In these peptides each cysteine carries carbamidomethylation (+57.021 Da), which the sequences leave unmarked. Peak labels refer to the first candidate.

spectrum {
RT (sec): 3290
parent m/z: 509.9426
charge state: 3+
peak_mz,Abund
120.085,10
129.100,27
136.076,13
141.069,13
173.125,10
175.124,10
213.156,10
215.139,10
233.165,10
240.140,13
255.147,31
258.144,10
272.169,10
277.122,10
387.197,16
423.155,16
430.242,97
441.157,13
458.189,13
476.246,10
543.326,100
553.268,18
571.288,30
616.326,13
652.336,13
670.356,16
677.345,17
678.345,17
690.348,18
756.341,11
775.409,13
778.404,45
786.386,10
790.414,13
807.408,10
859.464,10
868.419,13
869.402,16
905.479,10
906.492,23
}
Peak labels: y2+ 272.169, y4+ 430.242, y5+ 543.326, b5+ 571.288, b6+ 670.356, y2-NH3+ 255.147, b5-H2O+ 553.268, b6-H2O+ 652.336, b8-H2O+ 868.419, b8-NH3+ 869.402, internal TI 215.139
Suggested sequence: QNNTIVDTVLSAPR
ID confidence: 0.90
Also possible: none in contention
Modified residues: none | Chemical formula: C64H110N20O23 | Precursor error: +0.5 ppm | Matched intensity: 46% | Backbone bonds with an ion: 5 of 13

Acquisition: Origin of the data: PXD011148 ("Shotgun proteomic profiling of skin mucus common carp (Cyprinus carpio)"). The sample originates from Cyprinus carpio. Sample details: material: skin mucus; treatment: Ichthyophthirius multifiliis exposure by cohabitation; time: 9 days post-exposure; group: exposed 9 days. Digest: trypsin. Mass spectrometer: TripleTOF 5600.